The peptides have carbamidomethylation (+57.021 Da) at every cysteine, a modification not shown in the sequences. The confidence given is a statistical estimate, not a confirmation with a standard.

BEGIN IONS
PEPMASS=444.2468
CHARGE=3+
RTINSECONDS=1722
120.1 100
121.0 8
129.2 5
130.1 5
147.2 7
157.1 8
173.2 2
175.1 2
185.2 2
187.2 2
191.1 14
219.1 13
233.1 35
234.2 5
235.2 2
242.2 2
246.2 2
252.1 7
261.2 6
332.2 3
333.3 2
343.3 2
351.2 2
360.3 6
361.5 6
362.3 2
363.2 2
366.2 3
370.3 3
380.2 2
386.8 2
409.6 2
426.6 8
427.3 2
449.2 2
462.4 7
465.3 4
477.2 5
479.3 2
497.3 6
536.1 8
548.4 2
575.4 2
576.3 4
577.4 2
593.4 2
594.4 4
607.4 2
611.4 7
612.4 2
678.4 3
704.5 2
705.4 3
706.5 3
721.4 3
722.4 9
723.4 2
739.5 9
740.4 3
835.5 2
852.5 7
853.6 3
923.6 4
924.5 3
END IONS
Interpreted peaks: y1 +K = 147.2, y2 +V = 246.2, y3 +N = 360.3, y4 +H = 497.3, y5 +N = 611.4, y6 +Q = 739.5, y6(2+) = 370.3, y7 +I = 852.5, y7(2+) = 426.6, y8 +A = 923.6, y8(2+) = 462.4, b2 +FI = 261.2, y6-NH3 = 722.4, a2 = 233.1, imm. F = 120.1, y5 isotope = 612.4, y6-NH3 isotope = 723.4, y6 isotope = 740.4, y7 isotope = 853.6, y8 isotope = 924.5
Candidate peptides:
1) FIFAIQNHNVK (secure, 99%)
Monoisotopic mass: 1329.7194 Da
Precursor mass error: -0.6 ppm
Share of listed intensity explained: 59%
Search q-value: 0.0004
Protein match: Flagellar basal-body rod protein FlgF (flgF, P57423)
Neutral mass: 1329.719 Da

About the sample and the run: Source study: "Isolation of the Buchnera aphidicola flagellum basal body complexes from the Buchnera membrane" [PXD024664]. The origin of the sample is Buchnera aphidicola str. APS (Acyrthosiphon pisum). Tests a procedure to isolate flagellum basal body complexes from the membrane of the aphid endosymbiont Buchnera aphidicola. Samples were taken at five successive purification steps (lysate, pH 10, first spin, third spin, final pellet) and analysed by proteomics to follow the enrichment of flagellum-related proteins. Experimental condition: strain: APS (symbiont of Acyrthosiphon pisum); material: Buchnera cells isolated from pea aphids; host: Acyrthosiphon pisum line LSR1, 4th instar. For digestion, trypsin was used. Data were collected on Orbitrap Fusion. Fragments were measured at unit resolution, so match them within 0.5 m/z.